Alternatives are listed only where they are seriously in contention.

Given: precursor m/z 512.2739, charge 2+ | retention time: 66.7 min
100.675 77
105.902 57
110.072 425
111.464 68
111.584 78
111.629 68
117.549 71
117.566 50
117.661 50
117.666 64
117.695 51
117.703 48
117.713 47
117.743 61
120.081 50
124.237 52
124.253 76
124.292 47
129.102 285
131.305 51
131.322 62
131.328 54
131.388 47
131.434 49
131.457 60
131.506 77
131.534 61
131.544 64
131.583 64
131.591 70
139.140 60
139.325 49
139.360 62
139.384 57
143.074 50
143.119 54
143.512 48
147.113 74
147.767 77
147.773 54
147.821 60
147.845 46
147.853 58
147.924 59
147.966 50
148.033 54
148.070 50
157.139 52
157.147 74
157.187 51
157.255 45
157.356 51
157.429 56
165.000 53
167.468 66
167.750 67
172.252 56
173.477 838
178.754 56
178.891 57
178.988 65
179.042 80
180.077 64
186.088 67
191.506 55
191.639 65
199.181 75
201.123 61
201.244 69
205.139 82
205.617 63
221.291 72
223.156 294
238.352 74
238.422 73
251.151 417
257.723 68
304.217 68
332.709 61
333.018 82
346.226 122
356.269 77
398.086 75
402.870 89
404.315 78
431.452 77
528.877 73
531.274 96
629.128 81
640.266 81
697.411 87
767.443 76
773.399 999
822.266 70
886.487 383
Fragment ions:
531.274  y4
773.399  y6 +LE
886.487  y7 +L
251.151  b2 +HL
346.226  b3-H2O
223.156  a2
110.072  H immonium
Best hit: HLLEC(cam)VPR - 85%
Mods: carbamidomethylation on C5 | Formula: C44H74N14O12S | Theoretical neutral mass: 1022.5331 Da | Mass error: +0.1 ppm | Matched intensity: 29% | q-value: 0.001 | Stretches of unproven order: L3-E4, C5-R8

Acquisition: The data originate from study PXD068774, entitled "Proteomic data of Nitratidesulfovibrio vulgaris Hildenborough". Species of origin: Nitratidesulfovibrio vulgaris str. Hildenborough. Sample conditions: strain: Hildenborough DSM 644; material: whole cell pellet; treatment: no sulfamethoxazole; dose: 0 µM; medium: hydrogen, acetate, sulfate; time: day 31, late stationary phase; extract: tryptic digest of crude extract. Proteolysis was carried out with trypsin. MS2 spectra: HCD, acquired on Orbitrap Fusion.